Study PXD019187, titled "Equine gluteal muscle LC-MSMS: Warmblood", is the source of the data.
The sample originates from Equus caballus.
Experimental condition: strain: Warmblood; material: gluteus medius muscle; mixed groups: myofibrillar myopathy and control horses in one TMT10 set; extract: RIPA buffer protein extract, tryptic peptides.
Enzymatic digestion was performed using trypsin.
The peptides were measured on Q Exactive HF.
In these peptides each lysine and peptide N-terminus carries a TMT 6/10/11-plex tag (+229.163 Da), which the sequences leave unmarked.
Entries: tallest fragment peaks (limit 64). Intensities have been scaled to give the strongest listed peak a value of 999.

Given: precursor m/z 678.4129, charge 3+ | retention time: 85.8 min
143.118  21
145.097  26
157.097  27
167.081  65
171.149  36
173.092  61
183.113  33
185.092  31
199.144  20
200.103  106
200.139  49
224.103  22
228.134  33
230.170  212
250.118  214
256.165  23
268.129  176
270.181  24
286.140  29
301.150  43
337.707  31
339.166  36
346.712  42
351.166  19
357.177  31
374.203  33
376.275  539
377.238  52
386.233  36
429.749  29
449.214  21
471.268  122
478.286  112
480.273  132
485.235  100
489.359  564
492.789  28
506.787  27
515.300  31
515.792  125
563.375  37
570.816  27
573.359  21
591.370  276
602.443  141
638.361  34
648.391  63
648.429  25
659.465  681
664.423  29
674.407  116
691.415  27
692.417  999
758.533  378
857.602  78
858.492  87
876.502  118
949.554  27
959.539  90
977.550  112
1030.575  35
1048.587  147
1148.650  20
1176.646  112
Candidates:
- FTITPSTAQVVGILK (99%)
Mods: only the fixed ones
Formula: C89[13C]8H163N19[15N]2O25
Precursor error: -8.3 ppm
Share of listed intensity explained: 83%
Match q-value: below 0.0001
Order not shown by the fragments: P5-S6
Fragment ions: internal TA-CO 145.097; internal VG 157.097; internal PS-H2O 167.081; internal VV-CO 171.149; internal TA 173.092; internal PS 185.092; internal VV 199.144; internal AQ 200.103; internal QV-CO 200.139; internal QV 228.134; whole tag 230.170; internal VVG 256.165; internal TPS-H2O 268.129; internal VGI 270.181; internal TPS 286.140; internal TAQ 301.150; internal PSTA 357.177; y1+ 376.275; b1+ 377.238; b2+ 478.286; internal PSTAQ 485.235; y2+ 489.359; a3+ 563.375; b3-H2O+ 573.359; b3+ 591.370; y3+ 602.443; y4+ 659.465; a4+ 664.423; b4-H2O+ 674.407; b4+ 692.417; y5+ 758.533; y6+ 857.602; b6-H2O+ 858.492; b6+ 876.502; a7+ 949.554; b7-H2O+ 959.539; b7+ 977.550; b8-H2O+ 1030.575; b8+ 1048.587; a9+ 1148.650; b9+ 1176.646